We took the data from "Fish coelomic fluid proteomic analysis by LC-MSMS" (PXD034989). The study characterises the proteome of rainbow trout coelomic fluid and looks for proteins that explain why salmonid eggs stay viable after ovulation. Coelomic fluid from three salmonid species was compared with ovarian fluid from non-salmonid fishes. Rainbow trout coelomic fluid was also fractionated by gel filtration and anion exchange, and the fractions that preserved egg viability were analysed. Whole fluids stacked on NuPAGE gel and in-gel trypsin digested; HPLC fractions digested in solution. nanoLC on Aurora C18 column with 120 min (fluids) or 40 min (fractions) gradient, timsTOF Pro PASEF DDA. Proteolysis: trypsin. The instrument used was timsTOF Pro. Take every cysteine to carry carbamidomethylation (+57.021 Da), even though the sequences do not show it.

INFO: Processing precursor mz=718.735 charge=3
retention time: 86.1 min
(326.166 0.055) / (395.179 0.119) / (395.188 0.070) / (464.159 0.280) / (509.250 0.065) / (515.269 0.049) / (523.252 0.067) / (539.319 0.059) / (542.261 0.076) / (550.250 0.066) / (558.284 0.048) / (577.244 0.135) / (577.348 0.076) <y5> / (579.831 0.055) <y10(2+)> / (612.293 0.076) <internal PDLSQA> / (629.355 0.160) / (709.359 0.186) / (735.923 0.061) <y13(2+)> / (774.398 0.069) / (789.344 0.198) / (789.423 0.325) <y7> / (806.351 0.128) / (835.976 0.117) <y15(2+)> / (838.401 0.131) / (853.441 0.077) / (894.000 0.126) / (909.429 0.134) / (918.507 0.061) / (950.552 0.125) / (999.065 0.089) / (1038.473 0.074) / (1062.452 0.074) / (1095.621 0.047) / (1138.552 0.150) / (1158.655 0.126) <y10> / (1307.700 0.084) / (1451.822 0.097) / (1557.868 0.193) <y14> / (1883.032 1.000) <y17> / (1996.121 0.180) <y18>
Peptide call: SALPDLSQAIQLKPDFLAAR [0.90]
Molecular formula: C97H160N26O29; Theoretical neutral mass: 2153.1845 Da; Matched intensity: 42%; Cleavages seen: 8 of 19; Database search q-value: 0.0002